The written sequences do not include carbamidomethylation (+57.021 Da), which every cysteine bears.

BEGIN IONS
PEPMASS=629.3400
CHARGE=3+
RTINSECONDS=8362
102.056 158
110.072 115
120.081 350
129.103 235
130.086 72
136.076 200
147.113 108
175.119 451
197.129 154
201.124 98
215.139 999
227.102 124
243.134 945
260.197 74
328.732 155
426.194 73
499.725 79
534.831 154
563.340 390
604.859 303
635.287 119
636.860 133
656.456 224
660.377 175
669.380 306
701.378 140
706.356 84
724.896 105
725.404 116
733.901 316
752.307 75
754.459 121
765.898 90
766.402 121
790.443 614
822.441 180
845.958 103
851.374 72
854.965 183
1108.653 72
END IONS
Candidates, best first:
#1 IELEEM(+15.99)GPSLDLVLRR	99%
PTMs: oxidation on M6 | Calculated mass: 1884.9979 Da | Cleavages seen: 8 of 15 | From protein: Ribosome production factor 2 homolog (RPF2, Q9H7B2) | Location: 212-227 | Residues whose order the peaks leave open: I1-E2, P8-D11, L12-R15
Annotation: 102.056 = imm. E | 175.119 = y1 | 201.124 = int. SL | 215.139 = a2 | 243.134 = b2 | 328.732 = y5²⁺ | 534.831 = y9²⁺ | 563.340 = y10²⁺ | 604.859 = y11-CH4SO²⁺ | 636.860 = y11²⁺ | 656.456 = y5 | 669.380 = y12-CH4SO²⁺ | 701.378 = y12²⁺ | 733.901 = y13-CH4SO²⁺ | 754.459 = y6-NH3 | 765.898 = y13²⁺ | 766.402 = y13²⁺ isotope | 790.443 = y14-CH4SO²⁺ | 822.441 = y14²⁺ | 1108.653 = y10-NH3

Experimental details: The material is from Homo sapiens. Sample conditions: material: peripheral blood mononuclear cells; treatment: untreated control; extract: nuclear proteins; method: Q Exactive LC-MS/MS. The protease used was trypsin. The experiment used HCD for fragmentation.